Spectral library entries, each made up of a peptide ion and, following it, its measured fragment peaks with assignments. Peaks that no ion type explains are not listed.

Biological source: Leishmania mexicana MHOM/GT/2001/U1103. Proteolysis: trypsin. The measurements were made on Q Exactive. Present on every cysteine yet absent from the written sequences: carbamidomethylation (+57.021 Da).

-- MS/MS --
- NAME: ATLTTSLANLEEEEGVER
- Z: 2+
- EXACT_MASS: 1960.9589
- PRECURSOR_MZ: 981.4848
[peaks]
173.092/16 "b2"
175.119/68 "y1"
187.144/10 "int TL-CO"
197.129/5 "int TL-H2O"
215.140/29 "int TL"
268.166/29 "b3-H2O"
460.252/39 "y4"
589.294/18 "y5"
718.335/21 "y6"
847.388/25 "y7"
976.423/49 "y8"
1089.497/28 "y9"
1203.549/61 "y10"
1274.590/100 "y11"
1356.635/7 "b13-NH3"
1387.682/47 "y12"
1388.697/48 "y12 13C"
1474.715/44 "y13"
1575.745/36 "y14"
1676.826/8 "y15"
ID confidence: almost certain

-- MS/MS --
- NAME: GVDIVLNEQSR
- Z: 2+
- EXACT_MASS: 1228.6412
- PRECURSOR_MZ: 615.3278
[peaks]
86.097/88 "imm(L/I)"
101.071/6 "imm(Q)"
102.055/9 "imm(E)"
112.087/4 "imm(R-NH3)"
129.102/86 "a2"
157.098/55 "b2"
158.091/4 "y1-NH3"
201.124/45 "int DI-CO"
229.118/16 "int DI"
254.113/36 "b3-H2O"
272.124/100 "b3"
328.187/5 "int VDI"
357.215/16 "a4"
385.209/19 "b4"
390.208/17 "y3"
519.254/12 "y4"
633.293/49 "y5"
746.378/99 "y6"
845.447/87 "y7"
958.523/9 "y8"
1073.561/21 "y9"
ID confidence: almost certain